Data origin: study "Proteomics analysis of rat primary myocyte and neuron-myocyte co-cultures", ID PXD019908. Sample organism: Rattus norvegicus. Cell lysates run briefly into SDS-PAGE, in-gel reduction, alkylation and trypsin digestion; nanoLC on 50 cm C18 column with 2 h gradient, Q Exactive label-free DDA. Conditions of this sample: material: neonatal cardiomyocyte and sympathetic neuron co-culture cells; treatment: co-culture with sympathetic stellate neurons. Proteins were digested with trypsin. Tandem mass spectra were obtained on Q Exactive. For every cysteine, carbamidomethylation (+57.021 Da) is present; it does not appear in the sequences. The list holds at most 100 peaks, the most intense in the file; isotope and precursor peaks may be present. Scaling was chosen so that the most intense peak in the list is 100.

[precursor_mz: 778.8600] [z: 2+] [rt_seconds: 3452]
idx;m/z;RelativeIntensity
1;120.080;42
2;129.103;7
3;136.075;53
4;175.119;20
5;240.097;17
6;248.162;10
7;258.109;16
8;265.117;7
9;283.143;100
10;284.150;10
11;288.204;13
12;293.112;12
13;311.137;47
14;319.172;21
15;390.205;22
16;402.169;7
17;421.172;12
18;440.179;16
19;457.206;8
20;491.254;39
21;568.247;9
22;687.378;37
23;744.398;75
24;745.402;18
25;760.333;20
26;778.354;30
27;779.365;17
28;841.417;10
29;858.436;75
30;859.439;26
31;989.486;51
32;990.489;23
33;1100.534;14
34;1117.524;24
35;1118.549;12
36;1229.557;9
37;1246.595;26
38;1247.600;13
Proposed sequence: FYEQMNGPVTAGSR
Estimated confidence: high
Modifications: none; Elemental formula: C67H101N19O22S; Monoisotopic mass: 1555.7089 Da; Error: -2.2 ppm
What each peak is:
175.119	y1
319.172	y3
390.205	y4
491.254	y5
687.378	y7
744.398	y8
858.436	y9
989.486	y10
1117.524	y11
1246.595	y12
311.137	b2
440.179	b3
568.247	b4
841.417	y9-17
1100.534	y11-17
1229.557	y12-17
283.143	a2
240.097	EQ-18 internal
258.109	EQ internal
265.117	YE-28 internal
293.112	YE internal
421.172	YEQ internal
120.080	Imm-F
136.075	Imm-Y
745.402	y8 13C
859.439	y9 13C
990.489	y10 13C
1247.600	y12 13C